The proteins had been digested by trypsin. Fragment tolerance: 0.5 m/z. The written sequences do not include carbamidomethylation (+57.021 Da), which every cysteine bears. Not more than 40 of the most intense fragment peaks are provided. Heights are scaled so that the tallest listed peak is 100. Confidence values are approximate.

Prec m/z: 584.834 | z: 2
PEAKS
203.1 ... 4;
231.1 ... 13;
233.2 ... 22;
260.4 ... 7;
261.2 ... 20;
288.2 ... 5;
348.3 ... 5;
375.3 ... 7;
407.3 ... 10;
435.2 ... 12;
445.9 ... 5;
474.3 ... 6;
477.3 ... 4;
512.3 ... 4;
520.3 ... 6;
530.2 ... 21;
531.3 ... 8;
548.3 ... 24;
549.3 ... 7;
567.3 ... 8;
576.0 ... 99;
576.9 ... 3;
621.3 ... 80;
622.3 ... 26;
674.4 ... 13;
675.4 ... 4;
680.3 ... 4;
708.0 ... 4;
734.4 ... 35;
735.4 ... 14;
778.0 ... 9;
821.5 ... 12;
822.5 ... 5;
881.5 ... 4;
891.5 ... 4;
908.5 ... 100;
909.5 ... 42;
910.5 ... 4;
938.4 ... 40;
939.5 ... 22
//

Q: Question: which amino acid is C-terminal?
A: Lysine, written K.

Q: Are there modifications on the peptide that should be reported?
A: Negative.

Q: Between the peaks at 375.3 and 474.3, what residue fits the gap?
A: The spacing comes out at 99.0. That corresponds to valine (V), residue mass 99.1.

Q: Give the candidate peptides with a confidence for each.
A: FLSFSLVDLK
Confidence: very high, 99%

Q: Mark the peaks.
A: 260.4: y(2)+, 375.3: y(3)+, 474.3: y(4)+, 674.4: y(6)+, 821.5: y(7)+, 908.5: y(8)+, 261.2: b(2)+, 348.3: b(3)+, 477.3: b(4)-H2O+, 233.2: a(2)+, 881.5: a(8)+, 576.0: precursor-H2O++, 675.4: y(6)+ isotope, 822.5: y(7)+ isotope